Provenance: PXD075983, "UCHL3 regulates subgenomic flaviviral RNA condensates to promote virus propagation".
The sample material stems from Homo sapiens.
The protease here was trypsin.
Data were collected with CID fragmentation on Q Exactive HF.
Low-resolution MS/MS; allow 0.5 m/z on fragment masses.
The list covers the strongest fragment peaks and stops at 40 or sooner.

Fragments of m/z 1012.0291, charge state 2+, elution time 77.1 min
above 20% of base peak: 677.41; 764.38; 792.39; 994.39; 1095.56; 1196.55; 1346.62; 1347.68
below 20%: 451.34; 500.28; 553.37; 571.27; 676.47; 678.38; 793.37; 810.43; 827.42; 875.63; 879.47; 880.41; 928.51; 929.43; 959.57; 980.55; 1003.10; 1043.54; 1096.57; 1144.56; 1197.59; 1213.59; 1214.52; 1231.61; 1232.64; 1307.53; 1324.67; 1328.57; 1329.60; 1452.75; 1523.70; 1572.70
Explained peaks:
451.34,y1
677.41,y3
792.39,y4
879.47,y5
980.55,y6
1095.56,y7
1196.55,y8
1324.67,y9
1452.75,y10
1523.70,y11
875.63,y13(2+)
500.28,b5
571.27,b6
827.42,b8
928.51,b9
1043.54,b10
1144.56,b11
1231.61,b12
1346.62,b13
1572.70,b15
1307.53,y9-NH3
959.57,y15-H2O(2+)
553.37,b6-H2O
810.43,b8-NH3
1213.59,b12-H2O
1328.57,b13-H2O
1003.10,parent-H2O(2+)
678.38,y3 13C
793.37,y4 13C
880.41,y5 13C
929.43,b9 13C
1096.57,y7 13C
1197.59,y8 13C
1232.64,b12 13C
1347.68,b13 13C
Assignment: SSVLIAQQTDTSDPEK[+304.2071] (confident, 99%)
PTMs: a TMTpro tag on K16
Elemental formula: C79[13C]7H144N20[15N]2O33
Monoisotopic mass: 2022.0442 Da
Mass error: -0.3 ppm
Species: Homo sapiens
Neutral mass: 2022.044 Da
Residues whose order the peaks leave open: S1-V3, P14-E15